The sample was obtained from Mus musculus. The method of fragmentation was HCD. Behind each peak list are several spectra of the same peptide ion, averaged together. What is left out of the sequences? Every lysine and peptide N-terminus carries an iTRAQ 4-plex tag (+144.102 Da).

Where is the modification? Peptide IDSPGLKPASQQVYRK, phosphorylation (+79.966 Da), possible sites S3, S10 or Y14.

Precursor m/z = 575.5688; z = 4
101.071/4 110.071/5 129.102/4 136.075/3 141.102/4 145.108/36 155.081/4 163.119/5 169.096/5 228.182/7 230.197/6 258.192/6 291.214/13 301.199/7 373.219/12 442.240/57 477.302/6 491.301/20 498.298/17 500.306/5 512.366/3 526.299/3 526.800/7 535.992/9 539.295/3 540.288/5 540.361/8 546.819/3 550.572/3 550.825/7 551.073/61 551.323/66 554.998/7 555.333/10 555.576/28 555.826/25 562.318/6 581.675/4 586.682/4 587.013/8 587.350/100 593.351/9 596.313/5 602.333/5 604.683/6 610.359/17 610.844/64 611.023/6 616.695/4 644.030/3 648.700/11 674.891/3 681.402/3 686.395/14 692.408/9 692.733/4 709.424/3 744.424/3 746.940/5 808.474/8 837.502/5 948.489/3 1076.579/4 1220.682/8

Localized to S3: IDS(ph)PGLKPASQQVYRK. ion(s): y10^3 at 498.298, y13^3 at 587.350 and y9^2 at 610.844 | fits: S3 | does not fit: S10. With the modification on S3 there is a fit to y10^3 at 498.298, y13^3 at 587.350 and y9^2 at 610.844; with it on Y14 there is not.

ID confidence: very strong, 99%
Annotation: {"101.07": "Q immonium", "136.08": "Y immonium", "141.10": "int PA-CO", "145.11": "whole tag", "155.08": "int PG", "169.10": "int PA", "230.20": "a1", "258.19": "b1", "291.21": "y1", "373.22": "b2", "442.24": "b3-H3PO4", "491.30": "b7-H3PO4^2", "498.30": "y10^3", "526.80": "y7^2", "535.99": "y11^3", "539.30": "b4-H3PO4", "540.29": "b7^2", "540.36": "int PGLK", "551.07": "p-H3PO4^4", "551.32": "p-H3PO4^4+i", "555.00": "y12^3", "555.33": "y12^3+i", "562.32": "y8^2", "587.35": "y13^3", "593.35": "y3-NH3", "596.31": "b5-H3PO4", "602.33": "y9-NH3^2", "610.84": "y9^2", "746.94": "y10^2", "837.50": "y5", "1220.68": "y9"}